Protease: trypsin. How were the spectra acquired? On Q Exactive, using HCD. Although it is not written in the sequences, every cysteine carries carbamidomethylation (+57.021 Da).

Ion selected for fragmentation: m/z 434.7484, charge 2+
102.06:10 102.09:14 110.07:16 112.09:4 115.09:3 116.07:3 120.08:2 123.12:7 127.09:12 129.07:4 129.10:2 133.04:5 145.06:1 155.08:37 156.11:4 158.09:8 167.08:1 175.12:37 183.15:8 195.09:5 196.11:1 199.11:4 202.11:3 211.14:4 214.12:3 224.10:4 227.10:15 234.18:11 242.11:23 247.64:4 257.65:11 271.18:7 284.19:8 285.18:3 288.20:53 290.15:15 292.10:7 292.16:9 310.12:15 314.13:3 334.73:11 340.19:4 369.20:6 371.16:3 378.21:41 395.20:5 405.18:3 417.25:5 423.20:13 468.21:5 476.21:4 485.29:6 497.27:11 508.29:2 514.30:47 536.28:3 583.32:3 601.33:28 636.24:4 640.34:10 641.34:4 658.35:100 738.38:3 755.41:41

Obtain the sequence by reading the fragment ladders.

The precursor is at m/z 434.7484, its charge is 2+, and its neutral mass is 867.482 Da.

y ions read from the C-terminal end; the starting point is water plus a proton (19.018):
y1 175.12: +156.10 = R
y2 288.20: +113.08 = L/I
y3 417.25: +129.05 = E
y4 514.30: +97.05 = P
y5 601.33: +87.03 = S
y6 658.35: +57.02 = G
y7 755.41: +97.06 = P
Whole peptide (MH+) minus the last y ion: 113.08 = L/I

We match the spectrum to IPGSPEIR, calculated mass 867.481 Da. The ladders do not distinguish L from I.

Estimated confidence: near certain
Fragment matches:
imm(E) 102.06
imm(R-NH3) 112.09
internal PG-CO 127.09
internal GS 145.06
internal PG 155.08
y1-NH3 158.09
y1 175.12
a2 183.15
internal PE-CO 199.11
b2 211.14
internal PGS-H2O 224.10
internal PE 227.10
internal PGS 242.11
y4(2+) 257.65
y2-NH3 271.18
y2 288.20
y5-H2O(2+) 292.16
internal SPE 314.13
internal PEI 340.19
y7-H2O(2+) 369.20
internal GSPE 371.16
y7(2+) 378.21
y3 417.25
internal PGSPE 468.21
y4-NH3 497.27
y4 514.30
y5-H2O 583.32
y5 601.33
y6-H2O 640.34
y6 658.35
y7-NH3 738.38
y7 755.41